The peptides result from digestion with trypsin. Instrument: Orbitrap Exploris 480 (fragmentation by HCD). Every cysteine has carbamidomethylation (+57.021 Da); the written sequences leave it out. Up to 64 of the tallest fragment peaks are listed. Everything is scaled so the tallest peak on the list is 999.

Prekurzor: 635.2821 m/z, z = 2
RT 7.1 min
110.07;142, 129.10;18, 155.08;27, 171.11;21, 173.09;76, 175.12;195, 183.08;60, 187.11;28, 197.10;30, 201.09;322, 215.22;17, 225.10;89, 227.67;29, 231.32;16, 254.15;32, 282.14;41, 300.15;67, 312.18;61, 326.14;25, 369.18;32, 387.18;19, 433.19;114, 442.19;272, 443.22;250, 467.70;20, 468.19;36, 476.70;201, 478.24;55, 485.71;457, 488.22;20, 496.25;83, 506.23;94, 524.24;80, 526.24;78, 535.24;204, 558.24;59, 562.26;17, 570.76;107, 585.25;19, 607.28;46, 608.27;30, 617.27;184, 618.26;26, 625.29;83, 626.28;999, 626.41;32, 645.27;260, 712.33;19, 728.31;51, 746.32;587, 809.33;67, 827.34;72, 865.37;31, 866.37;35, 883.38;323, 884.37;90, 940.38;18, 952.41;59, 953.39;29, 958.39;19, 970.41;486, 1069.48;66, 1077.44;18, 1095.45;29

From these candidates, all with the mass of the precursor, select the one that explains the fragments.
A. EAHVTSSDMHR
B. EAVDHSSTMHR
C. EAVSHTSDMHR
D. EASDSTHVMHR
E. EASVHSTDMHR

EAVSHTSDMHR, listed as C. Matches (b and y ions) = 14 for A, 13 for B, 22 for C, 10 for D and 17 for E.

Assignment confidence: 0.99
Matched peaks:
175.12,y1
312.18,y2
443.22,y3
558.24,y4
645.27,y5
746.32,y6
883.38,y7
442.19,y7 2+
970.41,y8
485.71,y8 2+
1069.48,y9
535.24,y9 2+
570.76,y10 2+
201.09,b2
300.15,b3
387.18,b4
524.24,b5
625.29,b6
712.33,b7
827.34,b8
958.39,b9
1095.45,b10
728.31,y6-H2O
865.37,y7-H2O
433.19,y7-H2O 2+
952.41,y8-H2O
953.39,y8-NH3
476.70,y8-H2O 2+
526.24,y9-H2O 2+
183.08,b2-H2O
282.14,b3-H2O
369.18,b4-H2O
506.23,b5-H2O
607.28,b6-H2O
809.33,b8-H2O
940.38,b9-H2O
1077.44,b10-H2O
173.09,a2
496.25,a5
626.28,precursor-H2O 2+
171.11,internal AV
187.11,internal VS
197.10,internal SH-CO
225.10,internal SH
326.14,internal SHT
110.07,Imm-H